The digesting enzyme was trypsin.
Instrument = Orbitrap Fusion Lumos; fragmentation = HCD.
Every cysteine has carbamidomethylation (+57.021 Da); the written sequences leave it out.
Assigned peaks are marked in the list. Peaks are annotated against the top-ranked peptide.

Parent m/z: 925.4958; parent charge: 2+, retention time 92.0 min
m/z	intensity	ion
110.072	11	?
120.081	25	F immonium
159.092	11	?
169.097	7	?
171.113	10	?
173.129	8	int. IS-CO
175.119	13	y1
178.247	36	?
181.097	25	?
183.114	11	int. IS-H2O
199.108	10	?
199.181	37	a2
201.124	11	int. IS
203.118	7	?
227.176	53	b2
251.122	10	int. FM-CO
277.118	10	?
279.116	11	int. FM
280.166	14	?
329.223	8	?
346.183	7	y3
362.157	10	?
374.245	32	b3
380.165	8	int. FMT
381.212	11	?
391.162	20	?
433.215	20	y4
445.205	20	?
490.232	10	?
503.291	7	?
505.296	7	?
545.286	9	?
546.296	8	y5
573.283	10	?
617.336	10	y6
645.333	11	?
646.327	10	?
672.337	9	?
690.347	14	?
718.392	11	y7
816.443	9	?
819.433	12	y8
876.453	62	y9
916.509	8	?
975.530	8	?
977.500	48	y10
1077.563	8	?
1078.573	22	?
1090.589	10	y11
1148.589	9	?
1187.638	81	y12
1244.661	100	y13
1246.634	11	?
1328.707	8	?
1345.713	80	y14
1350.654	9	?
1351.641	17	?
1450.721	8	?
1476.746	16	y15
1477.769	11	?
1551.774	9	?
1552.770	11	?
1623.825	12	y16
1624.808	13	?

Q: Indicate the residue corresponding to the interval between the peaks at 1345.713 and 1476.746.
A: The spacing comes out at 131.033. That corresponds to methionine (M), residue mass 131.040.

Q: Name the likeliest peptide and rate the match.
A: LIFMTGPLTGTTAISGNR 99%

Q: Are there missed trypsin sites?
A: Zero.

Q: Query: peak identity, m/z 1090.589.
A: The peak at m/z 1090.589 is the ion y11, which here means the last 11 residues (LTGTTAISGNR), charge 1+.

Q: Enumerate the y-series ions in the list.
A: y1, y3, y4, y5, y6, y7, y8, y9, y10, y11, y12, y13, y14, y15 and y16.

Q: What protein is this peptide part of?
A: Aldehyde ferredoxin oxidoreductase (Moth_0722, Q2RKJ9), residues 59 to 76; the same sequence is also encoded elsewhere (other genes: 2).